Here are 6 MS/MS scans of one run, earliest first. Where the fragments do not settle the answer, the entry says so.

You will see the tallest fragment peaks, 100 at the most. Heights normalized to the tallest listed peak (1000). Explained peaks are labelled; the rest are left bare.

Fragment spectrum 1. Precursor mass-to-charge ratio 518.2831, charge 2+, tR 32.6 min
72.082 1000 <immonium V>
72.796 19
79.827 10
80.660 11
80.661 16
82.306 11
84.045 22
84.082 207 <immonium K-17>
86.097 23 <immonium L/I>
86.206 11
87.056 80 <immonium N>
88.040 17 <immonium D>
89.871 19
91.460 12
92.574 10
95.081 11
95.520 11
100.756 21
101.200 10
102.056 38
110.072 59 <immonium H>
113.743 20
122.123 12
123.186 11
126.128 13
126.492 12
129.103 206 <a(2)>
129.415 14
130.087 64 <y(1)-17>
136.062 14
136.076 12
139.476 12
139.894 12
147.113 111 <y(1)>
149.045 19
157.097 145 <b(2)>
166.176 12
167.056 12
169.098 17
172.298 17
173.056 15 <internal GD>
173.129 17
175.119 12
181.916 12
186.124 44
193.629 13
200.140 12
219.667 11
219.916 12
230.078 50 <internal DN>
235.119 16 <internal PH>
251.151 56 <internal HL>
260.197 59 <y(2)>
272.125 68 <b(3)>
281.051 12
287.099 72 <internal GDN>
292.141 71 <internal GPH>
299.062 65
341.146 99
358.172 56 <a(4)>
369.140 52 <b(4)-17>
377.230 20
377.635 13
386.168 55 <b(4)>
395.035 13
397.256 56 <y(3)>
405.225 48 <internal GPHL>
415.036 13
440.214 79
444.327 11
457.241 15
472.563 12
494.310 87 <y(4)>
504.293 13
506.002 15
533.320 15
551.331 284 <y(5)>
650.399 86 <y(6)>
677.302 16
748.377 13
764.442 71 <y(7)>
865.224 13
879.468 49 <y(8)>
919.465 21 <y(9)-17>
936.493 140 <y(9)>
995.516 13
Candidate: VGDNVGPHLK - 0.99

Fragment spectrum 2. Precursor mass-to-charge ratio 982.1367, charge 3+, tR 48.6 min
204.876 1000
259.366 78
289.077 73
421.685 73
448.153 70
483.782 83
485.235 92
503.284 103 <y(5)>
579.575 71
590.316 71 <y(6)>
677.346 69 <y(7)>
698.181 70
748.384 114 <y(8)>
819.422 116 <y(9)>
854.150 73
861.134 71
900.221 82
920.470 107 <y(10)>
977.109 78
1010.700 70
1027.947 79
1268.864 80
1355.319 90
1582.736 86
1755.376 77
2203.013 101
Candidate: AAAPSQTAYGASQGYSVGTQQTAASSPATSK - 0.60

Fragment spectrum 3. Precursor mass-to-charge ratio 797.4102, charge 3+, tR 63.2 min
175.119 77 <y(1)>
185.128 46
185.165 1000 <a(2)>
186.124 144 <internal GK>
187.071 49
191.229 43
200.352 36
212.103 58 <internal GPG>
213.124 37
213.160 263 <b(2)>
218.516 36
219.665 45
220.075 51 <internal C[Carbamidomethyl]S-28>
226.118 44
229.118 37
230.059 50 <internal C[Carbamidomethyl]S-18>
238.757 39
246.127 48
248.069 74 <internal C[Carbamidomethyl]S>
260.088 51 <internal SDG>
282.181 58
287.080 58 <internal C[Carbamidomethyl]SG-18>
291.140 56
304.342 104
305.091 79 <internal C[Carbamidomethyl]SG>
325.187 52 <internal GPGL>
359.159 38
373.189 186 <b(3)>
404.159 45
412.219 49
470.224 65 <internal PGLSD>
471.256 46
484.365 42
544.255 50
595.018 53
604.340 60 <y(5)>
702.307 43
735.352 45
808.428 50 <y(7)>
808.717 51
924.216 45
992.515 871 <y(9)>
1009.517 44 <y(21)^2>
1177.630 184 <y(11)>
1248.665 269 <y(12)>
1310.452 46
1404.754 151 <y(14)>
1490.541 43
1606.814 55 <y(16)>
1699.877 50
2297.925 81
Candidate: VIC[Carbamidomethyl]SGPGLSDGVAGKPSGFTINTR - 0.90

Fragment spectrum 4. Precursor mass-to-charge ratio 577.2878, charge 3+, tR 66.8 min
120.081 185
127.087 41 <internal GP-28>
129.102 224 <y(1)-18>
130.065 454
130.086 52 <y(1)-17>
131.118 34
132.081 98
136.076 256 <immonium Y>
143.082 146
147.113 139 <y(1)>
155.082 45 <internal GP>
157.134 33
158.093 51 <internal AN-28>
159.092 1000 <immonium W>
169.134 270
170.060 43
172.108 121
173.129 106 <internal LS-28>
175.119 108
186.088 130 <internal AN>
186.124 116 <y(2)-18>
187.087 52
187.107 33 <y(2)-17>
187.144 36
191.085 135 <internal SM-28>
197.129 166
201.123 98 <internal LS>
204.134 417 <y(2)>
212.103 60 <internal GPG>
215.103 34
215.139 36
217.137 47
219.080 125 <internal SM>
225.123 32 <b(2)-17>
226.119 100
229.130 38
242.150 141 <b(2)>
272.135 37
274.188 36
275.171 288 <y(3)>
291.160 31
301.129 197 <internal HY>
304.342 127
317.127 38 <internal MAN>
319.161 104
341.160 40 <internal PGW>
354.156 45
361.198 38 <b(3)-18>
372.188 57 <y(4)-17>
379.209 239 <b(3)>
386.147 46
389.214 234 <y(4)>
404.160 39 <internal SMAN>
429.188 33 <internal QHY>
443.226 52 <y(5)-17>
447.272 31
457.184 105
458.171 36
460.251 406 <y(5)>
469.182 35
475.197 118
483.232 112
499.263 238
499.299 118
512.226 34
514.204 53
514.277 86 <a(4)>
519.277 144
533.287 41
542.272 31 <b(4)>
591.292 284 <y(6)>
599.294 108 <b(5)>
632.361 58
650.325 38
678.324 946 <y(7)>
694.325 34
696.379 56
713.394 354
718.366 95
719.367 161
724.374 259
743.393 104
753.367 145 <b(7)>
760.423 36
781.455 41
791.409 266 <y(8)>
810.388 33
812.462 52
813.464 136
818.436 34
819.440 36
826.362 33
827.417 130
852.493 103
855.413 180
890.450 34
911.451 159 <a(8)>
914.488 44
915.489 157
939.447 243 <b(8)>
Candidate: LQHYGPGWLSMANAGK - 0.99
Further peaks fit a co-eluting peptide: RTGAIVDVPVGQGMLGR, 3+, precursor 575.99. Ions: y(1) at 175.119; b(5) at 499.299; y(5) at 533.287; b(7) at 713.394; y(7) at 718.366; b(8) at 812.462; y(9) at 914.488

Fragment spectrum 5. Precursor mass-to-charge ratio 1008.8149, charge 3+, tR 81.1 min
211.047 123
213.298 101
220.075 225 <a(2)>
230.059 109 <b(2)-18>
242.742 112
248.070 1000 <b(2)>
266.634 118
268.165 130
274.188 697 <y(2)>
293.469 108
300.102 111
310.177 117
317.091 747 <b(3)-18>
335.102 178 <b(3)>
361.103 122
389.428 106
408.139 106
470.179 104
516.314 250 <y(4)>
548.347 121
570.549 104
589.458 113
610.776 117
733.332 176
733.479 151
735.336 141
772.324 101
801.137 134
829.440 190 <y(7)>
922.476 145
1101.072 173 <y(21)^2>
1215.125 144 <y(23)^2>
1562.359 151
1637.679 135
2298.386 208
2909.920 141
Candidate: C[Carbamidomethyl]SSC[Carbamidomethyl]TDLSSALGITELGASREPSEIEVR - 0.90

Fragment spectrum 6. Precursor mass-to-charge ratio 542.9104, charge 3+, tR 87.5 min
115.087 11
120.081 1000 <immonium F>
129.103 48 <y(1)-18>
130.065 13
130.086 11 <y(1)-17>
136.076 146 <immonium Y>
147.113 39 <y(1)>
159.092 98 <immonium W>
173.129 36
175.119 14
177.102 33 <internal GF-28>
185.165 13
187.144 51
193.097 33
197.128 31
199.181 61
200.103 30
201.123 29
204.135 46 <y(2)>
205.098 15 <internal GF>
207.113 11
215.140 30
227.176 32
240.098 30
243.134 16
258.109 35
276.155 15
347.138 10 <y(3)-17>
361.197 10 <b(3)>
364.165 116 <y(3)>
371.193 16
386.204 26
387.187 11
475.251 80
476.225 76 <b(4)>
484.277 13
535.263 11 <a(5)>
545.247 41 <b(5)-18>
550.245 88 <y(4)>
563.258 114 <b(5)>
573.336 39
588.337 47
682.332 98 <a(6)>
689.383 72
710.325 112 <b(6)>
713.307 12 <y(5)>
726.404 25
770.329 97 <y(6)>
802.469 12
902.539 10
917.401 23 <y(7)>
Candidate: RGFDSFFGYWC[Carbamidomethyl]GK - 0.99
Further peaks fit a co-eluting peptide: LLEQIEVLTLAQEK, 3+, precursor 542.98. Ions: b(2) at 227.176; y(2) at 276.155; y(4) at 475.251; b(4) at 484.277; y(5) at 588.337; y(6) at 689.383; b(6) at 726.404; y(7) at 802.469

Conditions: Digestion was done with trypsin. Acquisition instrument: Q Exactive.